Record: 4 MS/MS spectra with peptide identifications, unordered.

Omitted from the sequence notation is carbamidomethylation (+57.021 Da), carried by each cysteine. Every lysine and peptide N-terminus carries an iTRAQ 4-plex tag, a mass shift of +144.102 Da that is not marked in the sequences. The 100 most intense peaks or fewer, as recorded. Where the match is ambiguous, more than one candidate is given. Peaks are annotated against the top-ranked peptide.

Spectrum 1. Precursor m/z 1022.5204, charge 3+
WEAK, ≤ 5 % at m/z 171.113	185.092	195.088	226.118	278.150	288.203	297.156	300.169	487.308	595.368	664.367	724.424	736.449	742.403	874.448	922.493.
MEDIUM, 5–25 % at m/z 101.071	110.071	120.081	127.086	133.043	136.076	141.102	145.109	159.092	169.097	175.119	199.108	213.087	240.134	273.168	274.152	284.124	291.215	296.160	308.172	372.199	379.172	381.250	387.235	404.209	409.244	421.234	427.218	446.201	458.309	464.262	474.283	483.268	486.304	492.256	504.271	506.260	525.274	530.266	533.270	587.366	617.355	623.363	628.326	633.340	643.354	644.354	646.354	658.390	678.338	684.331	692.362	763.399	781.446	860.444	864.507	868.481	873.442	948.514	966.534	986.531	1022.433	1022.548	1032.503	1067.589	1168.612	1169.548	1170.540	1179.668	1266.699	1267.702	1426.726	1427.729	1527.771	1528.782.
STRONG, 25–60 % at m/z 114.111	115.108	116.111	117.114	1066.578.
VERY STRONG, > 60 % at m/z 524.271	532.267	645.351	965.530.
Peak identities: 175.119 (y(1) +R) | 288.203 (y(2) +L) | 474.283 (y(3) +W) | 587.366 (y(4) +L) | 724.424 (y(5) +H) | 781.446 (y(6) +G) | 868.481 (y(7) +S) | 965.530 (y(8) +P) | 483.268 (y(8)²⁺) | 1066.578 (y(9) +T) | 1179.668 (y(10) +L) | 1266.699 (y(11) +S) | 1426.726 (y(12) +C) | 1527.771 (y(13) +T) | 273.168 (b(1) +Q) | 404.209 (b(2) +M) | 532.267 (b(3) +Q) | 645.351 (b(4) +L) | 742.403 (b(5) +P) | 1168.612 (b(9)) | 628.326 (b(4)-NH3) | 922.493 (b(7)-H2O) | 504.271 (a(3)) | 617.355 (a(4)) | 141.102 (internal-PA-CO) | 169.097 (internal-PA) | 171.113 (internal-PT-CO) | 185.092 (internal-PS) | 195.088 (internal-GH) | 199.108 (internal-PT) | 213.087 (internal-DP) | 240.134 (internal-PAA) | 278.150 (internal-PPT-H2O) | 284.124 (internal-DPA) | 296.160 (internal-PPT) | 300.169 (internal-LW) | 308.172 (internal-GHL) | 379.172 (internal-PSGH) | 409.244 (internal-LPPT) | 427.218 (internal-PTLD) | 492.256 (internal-PSGHL) | 524.271 (internal-PPTLD) | 678.338 (internal-PSGHLW) | 101.071 (Imm-Q) | 110.071 (Imm-H) | 133.043 (Imm-C(cam)) | 159.092 (Imm-W) | 145.109 (tag ion) | 114.111 (reporter ion) | 115.108 (reporter ion) | 116.111 (reporter ion) | 117.114 (reporter ion) | 525.274 (internal-PPTLD 13C) | 533.270 (b(3) 13C) | 646.354 (b(4) 13C) | 966.534 (y(8) 13C) | 1067.589 (y(9) 13C) | 1267.702 (y(11) 13C) | 1427.729 (y(12) 13C) | 1528.782 (y(13) 13C)
Matches:
#1 QMQLPPTLDPAAMTCSLTPSGHLWLR (prob. 0.99)

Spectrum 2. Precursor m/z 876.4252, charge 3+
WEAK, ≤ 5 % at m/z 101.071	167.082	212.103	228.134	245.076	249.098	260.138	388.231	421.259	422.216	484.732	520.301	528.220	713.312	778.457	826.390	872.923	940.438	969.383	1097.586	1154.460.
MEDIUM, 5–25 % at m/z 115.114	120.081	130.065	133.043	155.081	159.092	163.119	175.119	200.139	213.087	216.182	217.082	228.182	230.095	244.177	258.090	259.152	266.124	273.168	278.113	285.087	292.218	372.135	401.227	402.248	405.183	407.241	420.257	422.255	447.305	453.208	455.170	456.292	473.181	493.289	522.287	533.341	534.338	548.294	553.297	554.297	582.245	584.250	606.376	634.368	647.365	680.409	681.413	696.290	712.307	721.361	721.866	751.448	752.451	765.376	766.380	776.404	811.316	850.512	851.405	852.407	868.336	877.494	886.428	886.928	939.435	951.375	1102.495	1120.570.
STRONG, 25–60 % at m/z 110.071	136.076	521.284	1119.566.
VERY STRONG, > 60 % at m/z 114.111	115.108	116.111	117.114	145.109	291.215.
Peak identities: 291.215 (y(1) +K) | 420.257 (y(2) +E) | 533.341 (y(3) +L) | 680.409 (y(4) +F) | 751.448 (y(5) +A) | 850.512 (y(6) +V) | 244.177 (b(1) +V) | 402.248 (y(2)-H2O) | 216.182 (a(1)) | 372.135 (internal-PCN) | 473.181 (internal-PCNT) | 101.071 (Imm-Q) | 110.071 (Imm-H) | 120.081 (Imm-F) | 133.043 (Imm-C(cam)) | 145.109 (tag ion) | 114.111 (reporter ion) | 115.108 (reporter ion) | 115.114 (reporter ion) | 116.111 (reporter ion) | 117.114 (reporter ion) | 292.218 (y(1) 13C) | 421.259 (y(2) 13C) | 681.413 (y(4) 13C) | 752.451 (y(5) 13C)
Matches:
#1 VPCNTMFGSQHQMDVAFLEK (prob. 0.90)

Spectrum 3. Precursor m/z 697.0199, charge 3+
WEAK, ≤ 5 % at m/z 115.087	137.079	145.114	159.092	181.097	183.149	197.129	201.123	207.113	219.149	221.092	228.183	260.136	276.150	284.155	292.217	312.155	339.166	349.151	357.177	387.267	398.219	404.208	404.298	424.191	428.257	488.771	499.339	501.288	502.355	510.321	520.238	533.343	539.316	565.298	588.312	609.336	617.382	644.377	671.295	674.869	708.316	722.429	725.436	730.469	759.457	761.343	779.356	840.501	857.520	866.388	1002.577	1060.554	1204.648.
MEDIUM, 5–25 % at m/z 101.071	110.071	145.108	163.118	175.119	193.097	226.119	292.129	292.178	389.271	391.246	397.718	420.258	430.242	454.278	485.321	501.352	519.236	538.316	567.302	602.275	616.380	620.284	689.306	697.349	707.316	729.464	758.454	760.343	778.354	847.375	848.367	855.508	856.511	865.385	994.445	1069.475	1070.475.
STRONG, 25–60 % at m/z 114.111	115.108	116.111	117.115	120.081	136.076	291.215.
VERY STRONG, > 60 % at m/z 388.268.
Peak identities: 291.215 (y(1) +K) | 388.268 (y(2) +P) | 501.352 (y(3) +L) | 616.380 (y(4) +D) | 729.464 (y(5) +L) | 276.150 (b(1) +M) | 404.208 (b(2) +Q) | 519.236 (b(3) +D) | 620.284 (b(4) +T) | 707.316 (b(5) +S) | 778.354 (b(6) +A) | 865.385 (b(7) +S) | 1069.475 (b(9) +FG) | 840.501 (y(6)-NH3) | 420.258 (y(6)-H2O²⁺) | 1002.577 (y(7)-H2O) | 602.275 (b(4)-H2O) | 689.306 (b(5)-H2O) | 760.343 (b(6)-H2O) | 847.375 (b(7)-H2O) | 994.445 (b(8)-H2O) | 193.097 (internal-GY-CO) | 221.092 (internal-GY) | 292.129 (internal-YQ) | 349.151 (internal-GYQ) | 357.177 (internal-QLD) | 520.238 (internal-YQLD) | 101.071 (Imm-Q) | 120.081 (Imm-F) | 136.076 (Imm-Y) | 145.108 (tag ion) | 114.111 (reporter ion) | 115.108 (reporter ion) | 116.111 (reporter ion) | 117.115 (reporter ion) | 137.079 (Imm-Y 13C) | 292.217 (y(1) 13C) | 389.271 (y(2) 13C) | 502.355 (y(3) 13C) | 617.382 (y(4) 13C) | 708.316 (b(5) 13C) | 730.469 (y(5) 13C) | 761.343 (b(6)-H2O 13C) | 779.356 (b(6) 13C) | 866.388 (b(7) 13C) | 1070.475 (b(9) 13C)
Matches:
#1 MQDTSASFGYQLDLPK (prob. 0.99)

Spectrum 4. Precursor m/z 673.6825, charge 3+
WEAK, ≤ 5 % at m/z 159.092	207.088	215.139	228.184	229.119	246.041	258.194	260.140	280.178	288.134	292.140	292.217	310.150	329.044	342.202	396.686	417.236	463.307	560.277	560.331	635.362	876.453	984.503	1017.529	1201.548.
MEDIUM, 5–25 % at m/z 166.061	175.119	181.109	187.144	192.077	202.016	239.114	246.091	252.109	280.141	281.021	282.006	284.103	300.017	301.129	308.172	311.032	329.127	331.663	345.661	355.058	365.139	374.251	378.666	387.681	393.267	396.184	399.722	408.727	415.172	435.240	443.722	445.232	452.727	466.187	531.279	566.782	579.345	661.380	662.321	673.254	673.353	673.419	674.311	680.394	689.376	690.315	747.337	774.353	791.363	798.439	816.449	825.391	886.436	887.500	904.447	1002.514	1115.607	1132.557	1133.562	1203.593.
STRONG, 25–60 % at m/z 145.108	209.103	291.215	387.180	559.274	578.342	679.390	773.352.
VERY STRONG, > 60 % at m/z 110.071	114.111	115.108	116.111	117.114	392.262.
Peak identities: 291.215 (y(1) +K) | 392.262 (y(2) +T) | 578.342 (y(3) +W) | 679.390 (y(4) +T) | 816.449 (y(5) +H) | 408.727 (y(5)²⁺) | 1002.514 (y(7) +DA) | 1115.607 (y(8) +L) | 308.172 (b(1) +Y) | 445.232 (b(2) +H) | 559.274 (b(3) +N) | 280.141 (b(3)²⁺) | 690.315 (b(4) +M) | 345.661 (b(4)²⁺) | 791.363 (b(5) +T) | 396.184 (b(5)²⁺) | 904.447 (b(6) +L) | 452.727 (b(6)²⁺) | 1017.529 (b(7) +L) | 1132.557 (b(8) +D) | 566.782 (b(8)²⁺) | 1203.593 (b(9) +A) | 374.251 (y(2)-H2O) | 560.331 (y(3)-H2O) | 661.380 (y(4)-H2O) | 798.439 (y(5)-H2O) | 399.722 (y(5)-H2O²⁺) | 435.240 (y(6)-H2O²⁺) | 984.503 (y(7)-H2O) | 773.352 (b(5)-H2O) | 387.180 (b(5)-H2O²⁺) | 886.436 (b(6)-H2O) | 443.722 (b(6)-H2O²⁺) | 662.321 (b(10)-NH3²⁺) | 280.178 (a(1)) | 417.236 (a(2)) | 531.279 (a(3)) | 876.453 (a(6)) | 181.109 (internal-AH-CO) | 187.144 (internal-TL-CO) | 209.103 (internal-AH) | 215.139 (internal-TL) | 229.119 (internal-LD) | 239.114 (internal-HT) | 246.091 (internal-NM) | 252.109 (internal-HN) | 260.140 (internal-TW-CO) | 288.134 (internal-TW) | 292.140 (internal-AHT-H2O) | 310.150 (internal-AHT) | 342.202 (internal-LLD) | 110.071 (Imm-H) | 159.092 (Imm-W) | 145.108 (tag ion) | 114.111 (reporter ion) | 115.108 (reporter ion) | 116.111 (reporter ion) | 117.114 (reporter ion) | 292.217 (y(1) 13C) | 387.681 (b(5)-H2O²⁺ 13C) | 393.267 (y(2) 13C) | 396.686 (b(5)²⁺ 13C) | 560.277 (b(3) 13C) | 579.345 (y(3) 13C) | 680.394 (y(4) 13C) | 774.353 (b(5)-H2O 13C) | 1133.562 (b(8) 13C)
Matches:
#1 YHNMTLLDAHTWTK (prob. 0.99)

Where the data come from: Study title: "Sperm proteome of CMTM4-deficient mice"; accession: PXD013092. The sample under study is from Mus musculus. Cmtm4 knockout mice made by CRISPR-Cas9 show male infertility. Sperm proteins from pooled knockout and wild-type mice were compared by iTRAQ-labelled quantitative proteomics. Sample details: material: sperm; itraq mix: Cmtm4 knockout and wild type. Protease for the digest: trypsin. Instrument | Q Exactive.